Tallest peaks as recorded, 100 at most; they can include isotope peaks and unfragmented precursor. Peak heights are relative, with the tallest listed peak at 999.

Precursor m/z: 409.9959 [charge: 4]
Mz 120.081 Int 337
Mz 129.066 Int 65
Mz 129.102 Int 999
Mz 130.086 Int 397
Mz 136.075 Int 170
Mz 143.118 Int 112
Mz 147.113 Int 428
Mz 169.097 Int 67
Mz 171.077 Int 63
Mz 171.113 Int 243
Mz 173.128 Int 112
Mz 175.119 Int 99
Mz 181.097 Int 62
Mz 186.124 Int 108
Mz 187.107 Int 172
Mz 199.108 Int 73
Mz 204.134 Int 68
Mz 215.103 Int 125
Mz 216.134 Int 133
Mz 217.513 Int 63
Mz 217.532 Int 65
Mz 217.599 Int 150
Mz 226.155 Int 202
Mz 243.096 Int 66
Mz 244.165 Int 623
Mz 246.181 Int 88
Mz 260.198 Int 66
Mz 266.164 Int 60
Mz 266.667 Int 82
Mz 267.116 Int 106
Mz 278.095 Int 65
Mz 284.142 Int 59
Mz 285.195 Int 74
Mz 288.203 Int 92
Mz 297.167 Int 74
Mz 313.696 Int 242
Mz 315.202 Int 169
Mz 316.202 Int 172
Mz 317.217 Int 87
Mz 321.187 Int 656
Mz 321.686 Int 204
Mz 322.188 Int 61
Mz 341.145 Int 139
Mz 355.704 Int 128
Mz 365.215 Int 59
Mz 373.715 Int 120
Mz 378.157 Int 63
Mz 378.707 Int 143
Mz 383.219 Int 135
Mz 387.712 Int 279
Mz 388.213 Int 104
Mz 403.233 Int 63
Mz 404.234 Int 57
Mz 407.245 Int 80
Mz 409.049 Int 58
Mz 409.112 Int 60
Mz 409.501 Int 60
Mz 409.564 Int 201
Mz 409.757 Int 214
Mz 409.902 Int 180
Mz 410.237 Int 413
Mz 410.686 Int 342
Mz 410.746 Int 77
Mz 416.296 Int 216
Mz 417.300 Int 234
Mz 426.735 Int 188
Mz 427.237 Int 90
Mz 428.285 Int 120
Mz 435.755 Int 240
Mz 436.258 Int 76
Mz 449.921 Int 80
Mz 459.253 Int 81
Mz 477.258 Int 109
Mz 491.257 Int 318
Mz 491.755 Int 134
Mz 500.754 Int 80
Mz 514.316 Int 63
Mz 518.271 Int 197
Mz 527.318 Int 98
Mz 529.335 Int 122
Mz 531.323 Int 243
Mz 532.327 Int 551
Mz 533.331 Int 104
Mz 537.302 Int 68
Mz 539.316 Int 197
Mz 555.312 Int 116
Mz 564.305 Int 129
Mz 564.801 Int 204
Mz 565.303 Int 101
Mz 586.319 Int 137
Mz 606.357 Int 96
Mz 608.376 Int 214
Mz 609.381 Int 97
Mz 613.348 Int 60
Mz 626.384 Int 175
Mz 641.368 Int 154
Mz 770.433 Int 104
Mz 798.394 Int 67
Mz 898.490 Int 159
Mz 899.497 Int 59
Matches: {"LGASKPKETVPTLAPK": "fairly high"}
Mods: none; Elemental formula: C74H129N19O22; Precursor error: -0.9 ppm; Share of listed intensity explained: 27%; Backbone bonds with an ion: 7 of 15; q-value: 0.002; Observed mass: 1635.954 Da; Residues the ladder does not order: L1-G2, A3-V10
Peaks accounted for:
129.10 y1-18
244.17 y2
147.11 y1
130.09 y1-17
171.11 b2
313.70 y6^2
608.38 y6-18
226.16 y2-18
626.38 y6
315.20 y3
529.34 y5
428.29 y4
555.31 PKETV internal
143.12 a2
609.38 y6-18+i
537.30 b6-17

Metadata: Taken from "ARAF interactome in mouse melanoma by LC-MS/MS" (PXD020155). Sample species: Mus musculus. Sample details: strain: NRAS-mutated mouse melanoma cells; material: cultured melanoma cells; medium: HAM F-12 with 10% fetal bovine serum; extract: anti-ARAF immunoprecipitation, on-bead tryptic digest. The peptides come from proteins digested with trypsin. Fragment spectra were generated by HCD and measured on Q Exactive HF-X.